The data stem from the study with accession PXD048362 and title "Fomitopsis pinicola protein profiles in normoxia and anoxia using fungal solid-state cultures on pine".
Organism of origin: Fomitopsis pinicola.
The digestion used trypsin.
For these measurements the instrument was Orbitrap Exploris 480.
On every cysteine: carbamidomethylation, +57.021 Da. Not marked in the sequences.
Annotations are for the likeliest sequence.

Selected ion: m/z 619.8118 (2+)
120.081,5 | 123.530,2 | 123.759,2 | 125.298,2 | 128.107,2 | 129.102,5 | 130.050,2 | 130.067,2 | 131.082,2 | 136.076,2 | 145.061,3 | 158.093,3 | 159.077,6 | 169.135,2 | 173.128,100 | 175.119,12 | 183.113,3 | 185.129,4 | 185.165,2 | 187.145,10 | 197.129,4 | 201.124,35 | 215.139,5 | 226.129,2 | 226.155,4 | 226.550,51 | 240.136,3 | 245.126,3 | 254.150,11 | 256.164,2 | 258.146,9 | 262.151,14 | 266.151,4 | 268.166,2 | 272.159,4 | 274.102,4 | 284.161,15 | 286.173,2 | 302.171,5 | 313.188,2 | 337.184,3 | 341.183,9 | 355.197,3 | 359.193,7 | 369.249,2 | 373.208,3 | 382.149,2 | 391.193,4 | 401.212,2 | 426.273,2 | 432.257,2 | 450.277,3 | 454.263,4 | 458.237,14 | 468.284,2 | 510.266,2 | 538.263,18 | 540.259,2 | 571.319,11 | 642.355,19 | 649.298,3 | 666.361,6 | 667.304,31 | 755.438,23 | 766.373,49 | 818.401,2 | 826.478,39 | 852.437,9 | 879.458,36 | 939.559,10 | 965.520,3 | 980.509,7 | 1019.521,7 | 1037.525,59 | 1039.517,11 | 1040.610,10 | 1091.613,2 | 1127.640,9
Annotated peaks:
y1 +R: 175.119
y2 +S: 262.151
y4 +GI: 432.257
y6 +AY: 666.361
y7 +W: 852.437
y8 +L: 965.520
b2 +SG: 145.061
b3 +E: 274.102
y1-NH3: 158.093
y2-NH3: 245.126
immonium Y: 136.076
Putative peptide: SGELWAYGISR
Estimated confidence: very likely
Chemical formula: C56H83N15O17; Precursor error: -0.1 ppm; Intensity explained: 8%; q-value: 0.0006
Probably mixed in: SLGTLVEFESR [z=2] - b2 201.124, b3 258.146, b4 359.193, y3 391.193, y4 538.263, y5 667.304, y6 766.373, y7 879.458, y8 980.509, y9 1037.525